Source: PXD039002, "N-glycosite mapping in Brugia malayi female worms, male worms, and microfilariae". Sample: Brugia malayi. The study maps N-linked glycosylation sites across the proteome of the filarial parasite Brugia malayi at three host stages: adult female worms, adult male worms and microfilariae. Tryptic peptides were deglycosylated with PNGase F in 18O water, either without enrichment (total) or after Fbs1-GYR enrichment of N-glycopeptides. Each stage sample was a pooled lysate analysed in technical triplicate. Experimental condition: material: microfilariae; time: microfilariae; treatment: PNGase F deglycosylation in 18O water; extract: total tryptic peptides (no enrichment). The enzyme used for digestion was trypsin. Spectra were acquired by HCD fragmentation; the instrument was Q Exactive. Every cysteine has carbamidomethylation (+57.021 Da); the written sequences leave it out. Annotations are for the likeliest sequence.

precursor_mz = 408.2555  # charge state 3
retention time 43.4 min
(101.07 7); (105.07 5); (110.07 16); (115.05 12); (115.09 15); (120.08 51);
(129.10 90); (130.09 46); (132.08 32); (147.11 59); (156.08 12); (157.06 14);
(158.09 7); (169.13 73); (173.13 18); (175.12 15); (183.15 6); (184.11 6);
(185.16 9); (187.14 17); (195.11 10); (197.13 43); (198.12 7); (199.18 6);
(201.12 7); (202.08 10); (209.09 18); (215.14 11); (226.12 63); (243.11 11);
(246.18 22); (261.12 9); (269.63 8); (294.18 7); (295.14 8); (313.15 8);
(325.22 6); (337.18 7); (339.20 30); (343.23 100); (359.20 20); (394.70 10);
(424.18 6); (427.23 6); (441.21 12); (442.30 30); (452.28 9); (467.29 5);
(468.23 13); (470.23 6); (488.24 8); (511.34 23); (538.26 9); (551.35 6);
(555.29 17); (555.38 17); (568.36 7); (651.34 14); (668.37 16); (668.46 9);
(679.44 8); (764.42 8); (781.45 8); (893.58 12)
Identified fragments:
- y1 +K, 147.11
- y2 +V, 246.18
- y3 +P, 343.23
- y4 +V, 442.30
- y5 +L, 555.38
- y6 +L, 668.46
- y8 +PQ, 893.58
- y9^2 +K, 511.34
- y10^2 +N, 568.36
- b2 +SN, 202.08
- b4 +KP, 427.23
- b5 +Q, 555.29
- b6 +L, 668.37
- b7 +L, 781.45
- y1-18, 129.10
- y1-17, 130.09
- y3-18, 325.22
- b3-17, 313.15
- b5-17, 538.26
- b5-17^2, 269.63
- b6-17, 651.34
- b7-17, 764.42
- internal PQL, 339.20
- internal PQLL, 452.28
- internal KPQL, 467.29
- immonium Q, 101.07
Proposed sequence: SNKPQLLVPVK
Assignment confidence: high
Not ruled out: none
PTMs: none | Elemental formula: C56H99N15O15 | Theoretical neutral mass: 1221.7445 Da | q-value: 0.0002 | Measured neutral mass: 1221.745 Da